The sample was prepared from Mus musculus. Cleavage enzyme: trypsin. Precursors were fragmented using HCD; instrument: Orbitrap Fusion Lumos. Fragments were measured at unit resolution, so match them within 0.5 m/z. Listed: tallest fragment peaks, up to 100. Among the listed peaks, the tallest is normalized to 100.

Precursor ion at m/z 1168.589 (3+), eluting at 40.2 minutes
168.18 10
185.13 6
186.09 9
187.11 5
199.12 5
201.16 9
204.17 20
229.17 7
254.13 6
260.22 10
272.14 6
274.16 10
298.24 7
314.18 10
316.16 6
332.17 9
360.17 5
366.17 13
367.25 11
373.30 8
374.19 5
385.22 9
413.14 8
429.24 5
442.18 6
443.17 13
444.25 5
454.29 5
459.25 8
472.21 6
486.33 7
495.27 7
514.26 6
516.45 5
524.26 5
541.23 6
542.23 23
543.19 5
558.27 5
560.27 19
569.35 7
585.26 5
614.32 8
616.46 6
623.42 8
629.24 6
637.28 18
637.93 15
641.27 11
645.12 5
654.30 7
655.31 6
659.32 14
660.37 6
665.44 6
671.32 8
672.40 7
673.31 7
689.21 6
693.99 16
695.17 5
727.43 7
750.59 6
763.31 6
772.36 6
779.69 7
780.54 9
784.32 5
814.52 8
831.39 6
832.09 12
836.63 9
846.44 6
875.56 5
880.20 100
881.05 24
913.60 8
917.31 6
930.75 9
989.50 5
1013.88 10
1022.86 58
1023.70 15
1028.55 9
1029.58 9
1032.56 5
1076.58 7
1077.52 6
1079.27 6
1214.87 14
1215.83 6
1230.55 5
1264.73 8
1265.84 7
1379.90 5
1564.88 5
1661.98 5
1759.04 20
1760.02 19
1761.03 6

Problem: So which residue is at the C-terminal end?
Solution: Lysine, written K.

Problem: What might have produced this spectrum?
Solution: VEDDTVICNSPSSIPSTPPGQDHVDVSIQLLLK, 99%

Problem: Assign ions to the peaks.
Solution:
* 880.20 = y16++
* 1022.86 = y19++
* 542.23 = b5-H2O+
* 1759.04 = y16+
* 1760.02 = y16+ 13C
* 560.27 = b5+
* 659.32 = b6+
* 1214.87 = y23++
* 641.27 = b6-H2O+
* 260.22 = y2+
* 930.75 = y17++
* 201.16 = a2+
* 1028.55 = y9+
* 1264.73 = y11+
* 459.25 = b4+
* 373.30 = y3+
* 913.60 = y8+
* 614.32 = y5+
* 814.52 = y7+
* 229.17 = b2+
* 1076.58 = b10+
* 727.43 = y6+
* 486.33 = y4+
* 1265.84 = y11+ 13C
* 660.37 = b6+ 13C
* 1079.27 = y20++
* 772.36 = b7+
* 1077.52 = b10+ 13C
* 316.16 = a3+
* 543.19 = b5-H2O+ 13C
* 1379.90 = y12+
* 1661.98 = y15+
* 875.56 = b8+
* 989.50 = b9+
* 1564.88 = y14+

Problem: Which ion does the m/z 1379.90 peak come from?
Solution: Identity of m/z 1379.90: y12+ - the last 12 residues (DHVDVSIQLLLK), charge 1+.

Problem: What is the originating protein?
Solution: Plexin-B2 (Plxnb2, B2RXS4), residues 569 to 601; number of other genes with the same peptide: 1.

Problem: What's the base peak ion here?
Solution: m/z 880.20 = y16++; the last 16 residues (PPGQDHVDVSIQLLLK), charge 2+.